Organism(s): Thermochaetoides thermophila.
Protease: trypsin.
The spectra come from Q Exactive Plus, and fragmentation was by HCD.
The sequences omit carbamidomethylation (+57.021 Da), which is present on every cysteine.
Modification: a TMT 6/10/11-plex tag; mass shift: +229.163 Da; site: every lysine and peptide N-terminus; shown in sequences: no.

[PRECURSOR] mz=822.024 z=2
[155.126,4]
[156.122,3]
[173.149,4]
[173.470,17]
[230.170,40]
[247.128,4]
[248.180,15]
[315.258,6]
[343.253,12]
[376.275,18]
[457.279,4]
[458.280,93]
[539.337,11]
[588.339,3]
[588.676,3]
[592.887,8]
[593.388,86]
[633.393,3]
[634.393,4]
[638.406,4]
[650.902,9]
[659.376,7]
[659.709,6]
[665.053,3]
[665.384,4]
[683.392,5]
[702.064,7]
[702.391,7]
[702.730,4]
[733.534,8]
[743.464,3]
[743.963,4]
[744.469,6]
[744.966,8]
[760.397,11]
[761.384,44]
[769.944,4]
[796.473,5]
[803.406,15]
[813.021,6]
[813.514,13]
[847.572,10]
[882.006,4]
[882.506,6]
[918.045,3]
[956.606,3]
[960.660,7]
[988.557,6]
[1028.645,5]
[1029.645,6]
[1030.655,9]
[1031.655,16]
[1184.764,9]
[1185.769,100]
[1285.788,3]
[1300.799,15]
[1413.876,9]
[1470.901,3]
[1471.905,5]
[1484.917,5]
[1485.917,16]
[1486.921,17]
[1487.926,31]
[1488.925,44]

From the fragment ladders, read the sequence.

Precursor record: m/z 822.024 | charge 2+ | neutral mass 1642.033 Da.

y ions in order from the C-terminus, measured from water plus a proton (19.018):
y1 376.275: +357.257 = K(+229.16)
y2 733.534: +357.259 = K(+229.16)
y3 847.572: +114.038 = N
y4 960.660: +113.088 = L/I
y6 1185.769: +225.109 = tentatively P + Q, order unknown
y7 1300.799: +115.030 = D
The last y ion falls 342.24 short of MH+, which corresponds to L/I with the terminal +229.16

b series, read from the N-terminus, beginning at a proton (1.007):
b1 343.253: +342.246 = L/I with the terminal +229.16
b2 458.280: +115.027 = D
b4 683.392: +225.112 = tentatively P + Q, order unknown
b5 796.473: +113.081 = L/I
The whole peptide (MH+ - H2O) lies 828.56 above the last b ion, matching a gap, left open

Sequence with mass gaps: LD{225.112}LNKK. Any L could be I.

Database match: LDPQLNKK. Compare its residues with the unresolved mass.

Gap 225.112 -> PQ (225.111)
Calculated mass 1642.039 Da; observed 1642.033 Da.

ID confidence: 99%
Peaks accounted for: 376.275 = y1, 733.534 = y2, 847.572 = y3, 960.660 = y4, 1185.769 = y6, 593.388 = y6^2, 1300.799 = y7, 650.902 = y7^2, 343.253 = b1, 458.280 = b2, 683.392 = b4, 796.473 = b5, 634.393 = b7^2, 665.384 = b4-H2O, 315.258 = a1, 813.021 = prec-H2O^2, 813.514 = prec-NH3^2, 230.170 = whole tag